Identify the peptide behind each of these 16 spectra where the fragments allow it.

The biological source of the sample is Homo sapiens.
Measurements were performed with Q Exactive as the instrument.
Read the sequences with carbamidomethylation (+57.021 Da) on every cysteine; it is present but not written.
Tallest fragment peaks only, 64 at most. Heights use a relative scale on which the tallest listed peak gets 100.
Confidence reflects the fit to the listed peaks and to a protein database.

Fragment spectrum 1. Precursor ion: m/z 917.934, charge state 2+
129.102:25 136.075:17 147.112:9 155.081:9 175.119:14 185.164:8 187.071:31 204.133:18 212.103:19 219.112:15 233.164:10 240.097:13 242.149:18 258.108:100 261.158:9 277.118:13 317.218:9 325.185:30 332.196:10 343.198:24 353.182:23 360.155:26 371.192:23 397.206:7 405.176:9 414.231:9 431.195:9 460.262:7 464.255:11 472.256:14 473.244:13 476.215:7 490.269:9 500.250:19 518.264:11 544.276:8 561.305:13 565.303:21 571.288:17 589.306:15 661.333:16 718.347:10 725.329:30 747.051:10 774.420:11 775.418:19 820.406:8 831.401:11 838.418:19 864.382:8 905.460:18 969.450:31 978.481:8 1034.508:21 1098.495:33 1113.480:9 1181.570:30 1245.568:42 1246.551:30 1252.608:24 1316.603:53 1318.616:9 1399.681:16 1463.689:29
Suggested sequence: EGALFAFEMLCTM[Oxidation]LGK picked at isotope +1
Probability: 99%
Lower-ranked matches: n/a
Peak assignments:
b3+ 258.108
y11+ 1316.603
y10+ 1245.568
y9+ 1098.495
y8+ 969.450
b2+ 187.071
y10-CH4SO+ 1181.570
y6+ 725.329
y10+ iso1 1246.551
y12+ 1463.689
y1-H2O+ 129.102
a4+ 343.198
y11-CH4SO+ 1252.608
b4-H2O+ 353.182
b4+ 371.192
y9-CH4SO+ 1034.508
y5+ 565.303
b5-H2O+ 500.250
y7+ 838.418
y7-CH4SO+ iso1 775.418
y2+ 204.133
y8-CH4SO+ 905.460
internal-GAL 242.149
b6-H2O+ 571.288
y12-CH4SO+ 1399.681
y6-CH4SO+ 661.333
b6+ 589.306
internal-FA 219.112
internal-FE 277.118
a6+ 561.305
b3-H2O+ 240.097
b5+ 518.264
y4+ 464.255
y7-CH4SO+ 774.420
b7-H2O+ 718.347
internal-ALF 332.196
internal-LF-CO 233.164
a5+ 490.269
y1+ 147.112
internal-LF 261.158
y3+ 317.218
y7-H2O+ 820.406

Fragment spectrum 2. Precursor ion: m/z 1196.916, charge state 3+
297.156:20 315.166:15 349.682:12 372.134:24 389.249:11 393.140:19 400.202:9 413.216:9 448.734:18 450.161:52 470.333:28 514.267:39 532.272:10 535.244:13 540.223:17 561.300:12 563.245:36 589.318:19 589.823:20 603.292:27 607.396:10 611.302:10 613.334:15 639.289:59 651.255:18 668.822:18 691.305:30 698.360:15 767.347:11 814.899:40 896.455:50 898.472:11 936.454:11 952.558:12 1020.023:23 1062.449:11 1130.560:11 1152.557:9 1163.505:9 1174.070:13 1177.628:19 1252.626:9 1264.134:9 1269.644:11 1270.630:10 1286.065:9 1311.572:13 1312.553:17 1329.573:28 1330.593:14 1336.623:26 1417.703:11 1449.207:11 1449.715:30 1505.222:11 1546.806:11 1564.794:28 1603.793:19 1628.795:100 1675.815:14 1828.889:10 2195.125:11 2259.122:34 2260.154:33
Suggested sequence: unassigned

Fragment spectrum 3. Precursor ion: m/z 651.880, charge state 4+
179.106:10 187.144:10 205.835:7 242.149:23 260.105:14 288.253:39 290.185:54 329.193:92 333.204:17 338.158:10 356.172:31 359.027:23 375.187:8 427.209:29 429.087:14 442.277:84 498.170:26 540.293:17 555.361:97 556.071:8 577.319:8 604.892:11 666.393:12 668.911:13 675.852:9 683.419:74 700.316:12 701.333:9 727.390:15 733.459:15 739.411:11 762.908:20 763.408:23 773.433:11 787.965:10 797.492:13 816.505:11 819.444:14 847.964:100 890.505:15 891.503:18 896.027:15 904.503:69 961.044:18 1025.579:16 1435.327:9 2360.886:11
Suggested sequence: AFHALCLGSGGLRLALGLLQLLPGR picked at isotope +1
Probability: 99%
Lower-ranked matches: n/a
Peak assignments:
b17++ 847.964
y5+ 555.361
y3+ 329.193
y4+ 442.277
y6+ 683.419
b18++ 904.503
b3+ 356.172
b4+ 427.209
internal-LQ 242.149
b15++ iso1 763.408
b15++ 762.908
b19++ 961.044
b5+ 540.293
b14++ 727.390
b16++ 819.444
y6-NH3+ 666.393
b6+ 700.316
b3-H2O+ 338.158

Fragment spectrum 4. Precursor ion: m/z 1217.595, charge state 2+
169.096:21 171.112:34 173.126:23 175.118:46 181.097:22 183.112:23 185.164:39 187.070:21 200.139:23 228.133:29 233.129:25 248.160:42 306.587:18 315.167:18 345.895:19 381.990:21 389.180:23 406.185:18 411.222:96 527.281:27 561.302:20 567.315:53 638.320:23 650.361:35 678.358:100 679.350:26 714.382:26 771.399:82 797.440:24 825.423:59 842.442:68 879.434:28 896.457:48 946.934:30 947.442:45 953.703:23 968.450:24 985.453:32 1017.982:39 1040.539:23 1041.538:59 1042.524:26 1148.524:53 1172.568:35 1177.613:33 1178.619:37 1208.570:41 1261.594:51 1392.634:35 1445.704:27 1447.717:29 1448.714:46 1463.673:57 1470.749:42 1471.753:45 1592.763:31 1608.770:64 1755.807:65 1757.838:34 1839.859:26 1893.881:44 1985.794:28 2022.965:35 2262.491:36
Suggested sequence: GLLDAAHFCYLMAQAGFGVYTK picked at isotope +1
Probability: 99%
Lower-ranked matches: n/a
Peak assignments:
b7+ 678.358
y3+ 411.222
y7+ 771.399
y8+ 842.442
y15+ 1755.807
y14+ 1608.770
b8+ 825.423
y10+ 1041.538
b13+ 1463.673
y5+ 567.315
b10+ 1148.524
b11+ 1261.594
y13+ 1448.714
y16++ iso1 947.442
y2+ 248.160
precursor-NH3++ 1208.570
y18++ 1017.982
b19+ 2022.965
a7+ 650.361
y11+ 1172.568
b12+ 1392.634
b2+ 171.112
b9+ 985.453
y16++ 946.934
y10+ iso1 1042.524
b7+ iso1 679.350
y6+ 714.382
internal-DA 187.070

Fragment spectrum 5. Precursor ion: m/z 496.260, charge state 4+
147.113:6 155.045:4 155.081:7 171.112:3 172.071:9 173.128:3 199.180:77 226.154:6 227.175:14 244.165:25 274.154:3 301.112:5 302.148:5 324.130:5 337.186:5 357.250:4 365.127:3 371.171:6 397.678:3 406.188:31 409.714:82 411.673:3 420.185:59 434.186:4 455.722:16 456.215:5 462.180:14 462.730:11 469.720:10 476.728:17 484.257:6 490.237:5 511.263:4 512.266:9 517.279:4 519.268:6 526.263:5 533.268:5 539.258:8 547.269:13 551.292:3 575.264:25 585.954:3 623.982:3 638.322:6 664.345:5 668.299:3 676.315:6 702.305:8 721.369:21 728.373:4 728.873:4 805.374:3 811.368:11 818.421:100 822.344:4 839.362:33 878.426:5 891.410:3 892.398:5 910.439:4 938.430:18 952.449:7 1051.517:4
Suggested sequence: LIGNESKGEHVPGFCLPK
Probability: 99%
Lower-ranked matches: n/a
Peak assignments:
y7+ 818.421
y7++ 409.714
a2+ 199.180
internal-PGFCL 575.264
y2+ 244.165
y6+ 721.369
internal-PGFC 462.180
b2+ 227.175
internal-GN 172.071
internal-PG 155.081
y1+ 147.113
internal-CLP 371.171
y9-NH3++ 519.268
y2-H2O+ 226.154
internal-GEH 324.130
b10++ 533.268
y16++ 878.426
y5+ 664.345
internal-PGF 302.148
internal-GNE 301.112
y13++ iso1 728.873
y13++ 728.373
y3+ 357.250
y4+ 517.279
internal-GFC 365.127
internal-IG 171.112
y16+++ 585.954

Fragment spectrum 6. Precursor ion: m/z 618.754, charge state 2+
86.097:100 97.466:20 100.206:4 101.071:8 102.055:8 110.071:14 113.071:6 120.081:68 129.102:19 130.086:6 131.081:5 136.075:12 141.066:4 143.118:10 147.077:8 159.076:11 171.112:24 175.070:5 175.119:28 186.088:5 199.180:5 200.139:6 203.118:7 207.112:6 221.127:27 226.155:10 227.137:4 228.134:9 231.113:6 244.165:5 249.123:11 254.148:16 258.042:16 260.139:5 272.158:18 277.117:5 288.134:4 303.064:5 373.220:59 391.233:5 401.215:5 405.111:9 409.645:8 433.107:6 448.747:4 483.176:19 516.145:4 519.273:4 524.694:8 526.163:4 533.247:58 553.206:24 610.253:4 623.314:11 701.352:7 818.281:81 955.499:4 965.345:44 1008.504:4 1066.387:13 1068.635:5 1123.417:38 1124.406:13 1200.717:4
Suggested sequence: LGTM[Oxidation]DM[Oxidation]S[Phospho]ITR
Probability: 65%
Lower-ranked matches: LGTM[Oxidation]DM[Oxidation]SIT[Phospho]R - 30%
Peak assignments, taking the likeliest candidate:
L/I immonium 86.097
y7+ 965.345
y9+ 1123.417
y1+ 175.119
y9-H2O++ 553.206
b2+ 171.112
y7++ 483.176
b3+ 272.158
b3-H2O+ 254.148
y9+ iso1 1124.406
y8+ 1066.387
internal-GT 159.076
a2+ 143.118
y8-H2O++ 524.694
internal-GT-CO 131.081
a3+ 244.165
internal-GT-H2O 141.066

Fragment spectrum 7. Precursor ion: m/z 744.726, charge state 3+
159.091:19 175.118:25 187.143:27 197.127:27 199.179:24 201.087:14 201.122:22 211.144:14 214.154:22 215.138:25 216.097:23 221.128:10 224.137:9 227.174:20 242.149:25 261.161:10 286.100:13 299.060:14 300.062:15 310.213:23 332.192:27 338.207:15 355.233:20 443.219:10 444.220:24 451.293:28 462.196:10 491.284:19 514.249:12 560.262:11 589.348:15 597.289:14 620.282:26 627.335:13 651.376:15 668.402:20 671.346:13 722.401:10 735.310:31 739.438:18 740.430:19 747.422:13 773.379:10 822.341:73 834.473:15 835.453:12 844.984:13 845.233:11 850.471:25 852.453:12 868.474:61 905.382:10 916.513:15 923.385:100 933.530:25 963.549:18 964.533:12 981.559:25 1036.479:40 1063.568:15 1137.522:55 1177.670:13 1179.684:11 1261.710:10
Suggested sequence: QLLLAEAELLTLTSDCQNAK picked at isotope +1
Probability: 99%
Lower-ranked matches: n/a
Peak assignments:
y8+ 923.385
y7+ 822.341
b8+ 868.474
y10+ 1137.522
y9+ 1036.479
y6+ 735.310
b4-NH3+ 451.293
y3+ 332.192
internal-LT-H2O 197.127
internal-LT-CO 187.143
y5+ 620.282
internal-LT 215.138
b2+ 242.149
b9+ 981.559
b8-H2O+ 850.471
internal-LL-CO 199.179
a2+ 214.154
y2-NH3+ 201.122
b3+ 355.233
b6+ 668.402
internal-LL 227.174
b7+ iso1 740.430
b7+ 739.438
b9-H2O+ 963.549
b6-NH3+ 651.376
b3-NH3+ 338.207
internal-AE 201.087
b11-H2O+ 1177.670
b9-NH3+ 964.533
y10-H2O++ 560.262
y14-H2O++ 773.379
y8-H2O+ 905.382
b7-NH3+ 722.401
y4-NH3+ 443.219
y8++ 462.196
b2-H2O+ 224.137

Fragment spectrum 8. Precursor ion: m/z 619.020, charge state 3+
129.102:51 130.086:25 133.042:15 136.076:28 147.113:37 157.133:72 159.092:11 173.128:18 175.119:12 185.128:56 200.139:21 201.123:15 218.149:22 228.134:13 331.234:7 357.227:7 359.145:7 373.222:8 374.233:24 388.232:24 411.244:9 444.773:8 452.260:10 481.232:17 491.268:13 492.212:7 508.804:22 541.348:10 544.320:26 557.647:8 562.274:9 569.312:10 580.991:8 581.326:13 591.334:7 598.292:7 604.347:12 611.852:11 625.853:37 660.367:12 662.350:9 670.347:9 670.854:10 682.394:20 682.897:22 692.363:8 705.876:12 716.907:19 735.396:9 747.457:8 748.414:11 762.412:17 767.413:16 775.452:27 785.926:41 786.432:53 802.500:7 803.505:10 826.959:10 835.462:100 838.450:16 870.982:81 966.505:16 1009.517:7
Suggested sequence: LAVTRPHLQAYLCLAK picked at isotope +1
Probability: 99%
Lower-ranked matches: n/a
Peak assignments:
y14++ 835.462
y15++ 870.982
a2+ 157.133
b2+ 185.128
y13++ iso1 786.432
y1-H2O+ 129.102
y13++ 785.926
b11++ 625.853
y1+ 147.113
Y immonium 136.076
b7+ 775.452
b10++ 544.320
y1-NH3+ 130.086
b7++ 388.232
b9++ 508.804
y2+ 218.149
b12++ iso1 682.897
y2-H2O+ 200.139
b12++ 682.394
b13++ 762.412
y7+ 838.450
y8+ 966.505
y6+ 767.413
C(cam) immonium 133.042
y2-NH3+ 201.123
y4+ 491.268
y15+++ iso1 581.326
y5+ 604.347
y14-NH3++ 826.959
b5+ 541.348
y12++ 735.396
a7+ 747.457
y15+++ 580.991
b8++ 444.773
y3+ 331.234
internal-VTR 357.227

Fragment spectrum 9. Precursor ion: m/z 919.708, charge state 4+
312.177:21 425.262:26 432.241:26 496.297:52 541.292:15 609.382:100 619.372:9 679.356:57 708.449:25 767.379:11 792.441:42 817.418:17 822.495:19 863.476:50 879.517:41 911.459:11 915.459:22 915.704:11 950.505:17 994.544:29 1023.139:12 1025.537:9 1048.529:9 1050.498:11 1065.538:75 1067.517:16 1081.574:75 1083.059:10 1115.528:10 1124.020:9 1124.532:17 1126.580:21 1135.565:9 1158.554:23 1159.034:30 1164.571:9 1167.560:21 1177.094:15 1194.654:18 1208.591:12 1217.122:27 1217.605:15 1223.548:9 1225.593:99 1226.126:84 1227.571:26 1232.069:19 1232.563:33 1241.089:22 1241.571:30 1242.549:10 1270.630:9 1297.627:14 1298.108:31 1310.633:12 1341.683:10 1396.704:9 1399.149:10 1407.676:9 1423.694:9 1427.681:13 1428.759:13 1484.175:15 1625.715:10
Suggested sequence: RFFLDIASDCPTSDAVNHSLSFISDGNVLALHR picked at isotope +1
Probability: 99%
Lower-ranked matches: n/a
Peak assignments:
y5+ 609.382
precursor+++ 1225.593
b9+ 1065.538
y10+ 1081.574
b5+ 679.356
y4+ 496.297
b7+ 863.476
b6+ 792.441
y8+ 879.517
b22-NH3++ 1232.563
b23++ iso1 1298.108
b22++ iso1 1241.571
b21-NH3++ 1159.034
y9+ 994.544
y23-NH3++ 1217.122
b7++ 432.241
y3+ 425.262
y6+ 708.449
b21-H2O++ 1158.554
b22++ 1241.089
b21++ 1167.560
y2+ 312.177
y21++ 1126.580
b22-H2O++ 1232.069
y7+ 822.495
y11+ 1194.654
y31+++ 1124.532
y23+++ 817.418
b8+ 950.505
y10++ 541.292
b27++ 1484.175
y22++ 1177.094
y23-NH3++ iso1 1217.605
b23++ 1297.627
y13+ 1428.759
b14+ 1625.715
b20-NH3++ 1115.528
y20++ 1083.059
y19++ 1025.537
b20++ 1124.020

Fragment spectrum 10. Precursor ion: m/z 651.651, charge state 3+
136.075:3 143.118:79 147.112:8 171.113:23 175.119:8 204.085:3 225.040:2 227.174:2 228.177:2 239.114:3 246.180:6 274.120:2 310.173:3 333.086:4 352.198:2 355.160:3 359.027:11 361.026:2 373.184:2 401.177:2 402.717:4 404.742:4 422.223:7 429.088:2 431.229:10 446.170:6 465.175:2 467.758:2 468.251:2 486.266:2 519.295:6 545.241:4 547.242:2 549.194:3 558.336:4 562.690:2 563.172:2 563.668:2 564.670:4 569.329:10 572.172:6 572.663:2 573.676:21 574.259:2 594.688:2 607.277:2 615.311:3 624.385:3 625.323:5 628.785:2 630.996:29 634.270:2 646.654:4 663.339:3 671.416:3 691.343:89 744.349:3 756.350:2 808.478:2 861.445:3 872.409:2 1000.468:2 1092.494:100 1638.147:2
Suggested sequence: no peptide assigned

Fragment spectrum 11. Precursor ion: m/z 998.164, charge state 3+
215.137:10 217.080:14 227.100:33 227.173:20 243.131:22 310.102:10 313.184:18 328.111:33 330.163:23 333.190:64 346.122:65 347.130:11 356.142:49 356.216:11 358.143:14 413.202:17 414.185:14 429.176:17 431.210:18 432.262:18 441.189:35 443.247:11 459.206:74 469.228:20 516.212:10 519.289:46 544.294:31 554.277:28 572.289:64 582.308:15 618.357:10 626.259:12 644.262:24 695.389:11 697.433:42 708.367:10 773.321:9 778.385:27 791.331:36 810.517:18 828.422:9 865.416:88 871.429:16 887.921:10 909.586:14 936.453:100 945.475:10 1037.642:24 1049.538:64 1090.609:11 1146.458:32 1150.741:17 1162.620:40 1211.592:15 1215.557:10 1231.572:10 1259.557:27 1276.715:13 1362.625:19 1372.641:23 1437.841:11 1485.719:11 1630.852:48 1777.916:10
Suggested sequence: ESEILPEMASQFPEEILLASCVSVWK
Probability: 99%
Lower-ranked matches: n/a
Peak assignments:
y8+ 936.453
y7+ 865.416
b4+ 459.206
b3+ 346.122
y9+ 1049.538
b5+ 572.289
y2+ 333.190
internal-PEE 356.142
y14+ 1630.852
y4+ 519.289
y10+ 1162.620
b3-H2O+ 328.111
internal-PE 227.100
a5+ 544.294
b5-H2O+ 554.277
y6+ 778.385
internal-PEMASQ 644.262
internal-SEI 330.163
internal-EI 243.131
internal-PEEI 469.228
internal-IL 227.173
b12+ 1362.625
y3+ 432.262
a4+ 431.210
internal-PEMA 429.176
internal-PEEIL 582.308
b2+ 217.080
internal-PEM 358.143
internal-SEIL 443.247
internal-SCV 347.130
internal-EIL 356.216
internal-PEEILL 695.389
b11+ 1215.557
y15+ 1777.916
y5+ 618.357
internal-EI-CO 215.137
internal-PEMAS 516.212

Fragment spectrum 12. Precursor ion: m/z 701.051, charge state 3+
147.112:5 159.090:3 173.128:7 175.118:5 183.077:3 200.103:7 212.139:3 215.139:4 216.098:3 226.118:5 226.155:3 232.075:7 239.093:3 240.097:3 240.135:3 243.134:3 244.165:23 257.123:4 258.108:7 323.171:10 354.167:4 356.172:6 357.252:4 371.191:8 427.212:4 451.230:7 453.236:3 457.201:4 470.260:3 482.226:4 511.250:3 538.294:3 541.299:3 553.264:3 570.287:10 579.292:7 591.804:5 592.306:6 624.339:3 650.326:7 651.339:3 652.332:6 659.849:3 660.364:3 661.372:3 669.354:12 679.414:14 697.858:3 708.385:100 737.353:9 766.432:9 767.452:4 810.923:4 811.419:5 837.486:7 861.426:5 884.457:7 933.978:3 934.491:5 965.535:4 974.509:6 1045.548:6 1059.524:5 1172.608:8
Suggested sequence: not identified

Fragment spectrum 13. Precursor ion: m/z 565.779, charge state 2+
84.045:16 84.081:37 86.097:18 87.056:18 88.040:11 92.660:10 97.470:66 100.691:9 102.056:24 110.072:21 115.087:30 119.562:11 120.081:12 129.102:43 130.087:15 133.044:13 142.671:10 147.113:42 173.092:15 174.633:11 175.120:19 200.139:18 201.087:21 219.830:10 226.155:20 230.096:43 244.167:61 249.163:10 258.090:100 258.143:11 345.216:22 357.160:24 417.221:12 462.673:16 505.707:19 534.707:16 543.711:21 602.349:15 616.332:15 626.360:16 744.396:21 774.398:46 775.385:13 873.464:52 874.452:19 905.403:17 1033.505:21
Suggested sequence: PCVGDSAVTPK
Probability: 99%
Lower-ranked matches: n/a
Peak assignments:
b2+ 258.090
y2+ 244.167
y9+ 873.464
y8+ 774.398
y1-H2O+ 129.102
a2+ 230.096
y1+ 147.113
K-NH3 immonium 84.081
b3+ 357.160
y3+ 345.216
y10+ 1033.505
y2-H2O+ 226.155
y6+ 602.349
y1-NH3+ 130.087
C(cam) immonium 133.044
D immonium 88.040
internal-SAV 258.143
y5-H2O++ 249.163

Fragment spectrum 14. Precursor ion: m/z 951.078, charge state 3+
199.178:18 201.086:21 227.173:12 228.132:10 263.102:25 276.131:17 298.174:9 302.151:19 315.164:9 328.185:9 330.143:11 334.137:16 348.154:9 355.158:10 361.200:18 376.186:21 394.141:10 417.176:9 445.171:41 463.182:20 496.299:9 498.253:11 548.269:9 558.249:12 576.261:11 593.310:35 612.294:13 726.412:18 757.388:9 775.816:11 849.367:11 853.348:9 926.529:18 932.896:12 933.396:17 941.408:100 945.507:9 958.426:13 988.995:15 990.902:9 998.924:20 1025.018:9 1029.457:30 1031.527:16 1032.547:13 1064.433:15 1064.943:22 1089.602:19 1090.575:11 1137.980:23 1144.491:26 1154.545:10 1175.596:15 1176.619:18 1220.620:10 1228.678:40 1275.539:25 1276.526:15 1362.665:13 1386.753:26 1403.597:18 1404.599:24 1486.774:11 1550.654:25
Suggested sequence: EAFDLFMDPSFFQMDASCVNHWR picked at isotope +1
Probability: 99%
Lower-ranked matches: n/a
Peak assignments:
y15++ 941.408
b4-H2O+ 445.171
y8+ 1029.457
y9+ 1144.491
y10+ 1275.539
internal-FD 263.102
y12+ 1550.654
y11+ iso1 1404.599
y18++ 1137.980
y17++ iso1 1064.943
b2+ 201.086
internal-FDL 376.186
b4+ 463.182
y16++ 998.924
y11+ 1403.597
y2+ 361.200
y15-NH3++ iso1 933.396
internal-FQ 276.131
internal-AFD 334.137
y10+ iso1 1276.526
y17++ 1064.433
y7+ 958.426
y4+ 612.294
y15-NH3++ 932.896
b5-H2O+ 558.249
b3-H2O+ 330.143
b5+ 576.261
y13++ 849.367
y3+ 498.253
y12++ 775.816
internal-FMD 394.141
a5+ 548.269
b3+ 348.154

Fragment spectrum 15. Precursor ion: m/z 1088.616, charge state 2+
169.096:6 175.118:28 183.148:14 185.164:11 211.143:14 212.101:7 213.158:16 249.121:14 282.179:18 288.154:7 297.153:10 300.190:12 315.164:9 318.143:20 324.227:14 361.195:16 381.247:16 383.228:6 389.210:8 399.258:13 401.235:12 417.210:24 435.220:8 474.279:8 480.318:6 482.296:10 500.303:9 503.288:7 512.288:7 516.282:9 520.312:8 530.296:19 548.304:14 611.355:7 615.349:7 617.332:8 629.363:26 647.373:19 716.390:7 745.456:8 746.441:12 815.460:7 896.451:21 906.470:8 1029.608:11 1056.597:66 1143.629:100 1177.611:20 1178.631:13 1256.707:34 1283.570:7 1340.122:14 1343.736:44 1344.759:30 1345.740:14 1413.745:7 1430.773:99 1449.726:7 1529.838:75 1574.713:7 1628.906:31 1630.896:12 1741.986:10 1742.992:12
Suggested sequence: FTSVLVVSSLSPLCVLLWR
Probability: 99%
Lower-ranked matches: n/a
Peak assignments:
y9+ 1143.629
y12+ 1430.773
y13+ 1529.838
y8+ 1056.597
y11+ 1343.736
y10+ 1256.707
y14+ 1628.906
y11+ iso1 1344.759
y1+ 175.118
b6-H2O+ 629.363
b4-H2O+ 417.210
b3-H2O+ 318.143
b6+ 647.373
b5-H2O+ 530.296
internal-SVL-H2O 282.179
y2+ 361.195
internal-VL 213.158
internal-PL 211.143
b5+ 548.304
y11+ iso2 1345.740
internal-PL-CO 183.148
b2+ 249.121
internal-SVLV 399.258
y15+ iso1 1742.992
internal-SVL 300.190
internal-TSVL 401.235
b7+ 746.441
internal-VL-CO 185.164
y15+ 1741.986
a5+ 520.312
y3+ 474.279
b4+ 435.220
b8-H2O+ 815.460
internal-TSV 288.154
y12-NH3+ 1413.745

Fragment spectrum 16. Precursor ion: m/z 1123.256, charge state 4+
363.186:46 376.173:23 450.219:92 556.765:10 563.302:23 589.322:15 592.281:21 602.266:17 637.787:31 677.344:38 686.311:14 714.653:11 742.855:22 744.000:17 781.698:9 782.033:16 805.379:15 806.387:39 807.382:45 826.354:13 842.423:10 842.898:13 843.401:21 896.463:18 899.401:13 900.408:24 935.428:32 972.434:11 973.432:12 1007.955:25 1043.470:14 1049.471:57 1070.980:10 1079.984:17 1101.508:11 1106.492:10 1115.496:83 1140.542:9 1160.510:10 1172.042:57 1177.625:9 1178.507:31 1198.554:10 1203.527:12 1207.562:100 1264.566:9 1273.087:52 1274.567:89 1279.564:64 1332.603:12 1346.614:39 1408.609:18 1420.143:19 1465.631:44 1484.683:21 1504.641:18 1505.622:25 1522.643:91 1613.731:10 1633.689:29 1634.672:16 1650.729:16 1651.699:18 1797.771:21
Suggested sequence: THHPLGAGAGSGCAPLEADSGASGALAMFFQGGETENEENLSSEK picked at isotope +1
Probability: 99%
Lower-ranked matches: n/a
Peak assignments:
b27++ 1207.562
y4+ 450.219
y14+ 1522.643
b14+ 1274.567
b25++ 1115.496
y11+ 1279.564
y9+ 1049.471
b26++ 1172.042
b28++ 1273.087
y3+ 363.186
b17++ 807.382
y13+ 1465.631
y7+ 806.387
b29++ 1346.614
y6+ 677.344
y8+ 935.428
y10+ 1178.507
b14++ 637.787
y15-NH3+ 1633.689
b22++ 1007.955
y14-NH3+ 1505.622
b19++ 900.408
y5+ 563.302
b3+ 376.173
b16++ 742.855
b16+ 1484.683
y16+ 1797.771
b18++ iso1 843.401
b30++ 1420.143
y14-H2O+ 1504.641
y12+ 1408.609
b25+++ 744.000
b13++ 602.266
b24++ 1079.984
y15-NH3+ iso1 1634.672
b26+++ iso1 782.033
b27+++ 805.379
b15++ 686.311
y16++ 899.401
b18++ 842.898
b13+ 1203.527
b21++ 972.434
b25-H2O++ 1106.492
b24-H2O++ 1070.980
b9+ 842.423
b27-H2O++ 1198.554
b17+ 1613.731
y10-H2O+ 1160.510
b26+++ 781.698
y24-H2O++ 1264.566